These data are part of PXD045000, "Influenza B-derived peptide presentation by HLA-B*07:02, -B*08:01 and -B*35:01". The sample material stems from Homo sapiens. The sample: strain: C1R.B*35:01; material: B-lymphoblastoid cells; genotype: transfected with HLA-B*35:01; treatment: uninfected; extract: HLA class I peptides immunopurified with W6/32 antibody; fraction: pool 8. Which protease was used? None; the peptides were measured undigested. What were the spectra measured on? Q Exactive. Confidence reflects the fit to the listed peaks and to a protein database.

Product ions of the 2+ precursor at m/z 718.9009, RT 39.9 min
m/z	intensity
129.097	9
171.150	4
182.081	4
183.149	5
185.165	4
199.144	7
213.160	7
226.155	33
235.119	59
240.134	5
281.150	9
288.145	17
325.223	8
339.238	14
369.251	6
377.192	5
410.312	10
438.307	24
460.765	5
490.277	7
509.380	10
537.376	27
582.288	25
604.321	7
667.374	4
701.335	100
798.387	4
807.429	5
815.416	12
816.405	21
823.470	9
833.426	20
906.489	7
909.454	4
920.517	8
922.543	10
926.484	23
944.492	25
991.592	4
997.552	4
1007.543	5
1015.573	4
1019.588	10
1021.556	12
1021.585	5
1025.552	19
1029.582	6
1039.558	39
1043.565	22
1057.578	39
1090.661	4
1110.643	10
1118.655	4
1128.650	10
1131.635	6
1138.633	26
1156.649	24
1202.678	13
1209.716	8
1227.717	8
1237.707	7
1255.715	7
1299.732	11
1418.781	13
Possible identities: {"HPAAINDPKIVVY": "secure"}
Modifications: none
Error: +3.4 ppm
Explained intensity: 71%
Bonds covered: 11 of 12
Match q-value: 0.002
Organism: Homo sapiens
Residues whose order the peaks leave open: D7-P8
Labelled peaks: b7-H2O 701.335, b2 235.119, b10-H2O 1039.558, b10 1057.578, internal PK 226.155, internal PKIVV 537.376, b11-H2O 1138.633, b9 944.492, internal PAAIND 582.288, internal PKIV 438.307, b11 1156.649, b9-H2O 926.484, b8 816.405, b3-H2O 288.145, internal PKI 339.238, y11 1202.678, y12 1299.732, a11 1128.650, y2 281.150, a12 1227.717, internal IV 213.160, b12 1255.715, internal VV 199.144, b12-H2O 1237.707, b6 604.321, b5 490.277, y10 1131.635, a10 1029.582, b4 377.192, internal PAA 240.134, y1 182.081, b8-H2O 798.387, internal VV-CO 171.150, internal IV-CO 185.165